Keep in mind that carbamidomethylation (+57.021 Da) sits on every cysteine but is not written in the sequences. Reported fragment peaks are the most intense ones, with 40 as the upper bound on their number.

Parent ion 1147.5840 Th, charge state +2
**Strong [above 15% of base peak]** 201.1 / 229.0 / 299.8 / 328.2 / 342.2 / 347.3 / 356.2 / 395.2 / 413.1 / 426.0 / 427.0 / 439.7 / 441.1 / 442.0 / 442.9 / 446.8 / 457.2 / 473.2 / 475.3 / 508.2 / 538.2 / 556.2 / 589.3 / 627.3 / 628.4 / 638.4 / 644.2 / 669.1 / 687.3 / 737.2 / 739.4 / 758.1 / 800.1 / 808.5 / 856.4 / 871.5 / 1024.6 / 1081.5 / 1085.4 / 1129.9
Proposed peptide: IDLVDLMANVEGSEAVYQTVK
Probability: 0.99
Other candidates: none close
Modified residues: none; Theoretical neutral mass: 2293.1512 Da; From protein: Iron uptake system component EfeM (efeM, P39596); Protein positions: 298-318; Protein's organism: Bacillus subtilis; Observed mass: 2293.153 Da
Assigned peaks:
201.1  a2
229.0  b2
342.2  b3
347.3  y3
441.1  b4
475.3  y4
538.2  b5-H2O
556.2  b5
638.4  y5
669.1  b6
737.2  y6
800.1  b7
808.5  y7
871.5  b8
1024.6  y9
1081.5  y10

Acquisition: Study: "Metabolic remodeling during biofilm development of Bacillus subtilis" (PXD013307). Species: Bacillus subtilis subsp. subtilis NCIB 3610 = ATCC 6051 = DSM 10. Digestion: trypsin. Fragmentation type: HCD. The fragment scans are low resolution (about ±0.5 m/z).